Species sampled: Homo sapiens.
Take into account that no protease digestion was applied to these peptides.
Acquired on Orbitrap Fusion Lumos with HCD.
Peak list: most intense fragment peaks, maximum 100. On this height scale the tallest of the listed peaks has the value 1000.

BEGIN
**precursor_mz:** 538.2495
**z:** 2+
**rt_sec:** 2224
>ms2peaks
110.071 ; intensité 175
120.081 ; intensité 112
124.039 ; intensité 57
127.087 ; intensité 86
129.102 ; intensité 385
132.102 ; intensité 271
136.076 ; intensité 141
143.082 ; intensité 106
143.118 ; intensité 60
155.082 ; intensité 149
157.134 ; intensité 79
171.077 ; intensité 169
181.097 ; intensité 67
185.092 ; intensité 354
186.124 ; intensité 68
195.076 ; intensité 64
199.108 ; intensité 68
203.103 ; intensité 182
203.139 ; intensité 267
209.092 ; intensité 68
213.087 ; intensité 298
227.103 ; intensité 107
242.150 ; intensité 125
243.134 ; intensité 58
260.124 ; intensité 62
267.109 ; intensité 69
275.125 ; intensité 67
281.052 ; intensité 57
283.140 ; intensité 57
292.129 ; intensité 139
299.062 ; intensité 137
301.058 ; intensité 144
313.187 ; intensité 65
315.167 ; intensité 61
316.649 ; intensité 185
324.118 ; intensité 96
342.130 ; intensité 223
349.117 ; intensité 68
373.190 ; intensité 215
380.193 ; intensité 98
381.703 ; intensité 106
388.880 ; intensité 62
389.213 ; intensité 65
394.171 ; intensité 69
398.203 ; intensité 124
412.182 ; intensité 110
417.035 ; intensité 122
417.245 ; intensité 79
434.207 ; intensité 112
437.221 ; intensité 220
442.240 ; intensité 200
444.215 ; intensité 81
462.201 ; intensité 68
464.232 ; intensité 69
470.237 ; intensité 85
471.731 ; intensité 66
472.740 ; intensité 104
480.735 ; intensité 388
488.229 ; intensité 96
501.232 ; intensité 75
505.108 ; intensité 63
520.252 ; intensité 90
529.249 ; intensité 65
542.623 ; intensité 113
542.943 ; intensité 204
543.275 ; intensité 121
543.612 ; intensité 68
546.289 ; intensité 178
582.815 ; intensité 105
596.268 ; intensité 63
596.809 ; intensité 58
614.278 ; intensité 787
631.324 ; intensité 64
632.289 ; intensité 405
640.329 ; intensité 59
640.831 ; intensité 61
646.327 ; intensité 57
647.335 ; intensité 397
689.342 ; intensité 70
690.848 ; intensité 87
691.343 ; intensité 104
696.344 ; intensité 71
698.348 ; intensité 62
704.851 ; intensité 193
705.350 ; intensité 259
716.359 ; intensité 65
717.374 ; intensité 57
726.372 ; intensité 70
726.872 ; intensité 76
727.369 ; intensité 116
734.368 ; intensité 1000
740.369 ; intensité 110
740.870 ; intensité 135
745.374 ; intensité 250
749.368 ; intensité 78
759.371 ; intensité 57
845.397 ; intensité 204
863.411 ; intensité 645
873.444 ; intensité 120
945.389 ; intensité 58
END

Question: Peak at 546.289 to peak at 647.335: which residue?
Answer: The distance between the peaks is 101.046, which fits the residue mass of threonine (T), 101.048.

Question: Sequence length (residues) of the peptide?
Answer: Length: 9 residues.

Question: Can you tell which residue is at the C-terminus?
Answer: Leucine or isoleucine (L/I).

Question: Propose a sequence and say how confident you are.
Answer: DPESTEREL - firm

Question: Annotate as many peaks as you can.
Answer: {"132.102": "y1", "185.092": "a2", "195.076": "b2-H2O", "213.087": "b2", "243.134": "y2-H2O", "315.167": "y5-H2O²⁺", "324.118": "b3-H2O", "342.130": "b3", "417.245": "y3", "471.731": "y8-H2O²⁺", "480.735": "y8²⁺", "529.249": "parent-H2O²⁺", "546.289": "y4", "647.335": "y5", "716.359": "y6-H2O", "734.368": "y6", "845.397": "y7-H2O", "863.411": "y7"}

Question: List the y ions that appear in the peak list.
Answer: y1, y3, y4, y5, y6, y7 and y8.

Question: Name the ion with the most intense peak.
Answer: The peak at m/z 734.368 is assigned to y6, which represents the last 6 residues (STEREL), charge 1+.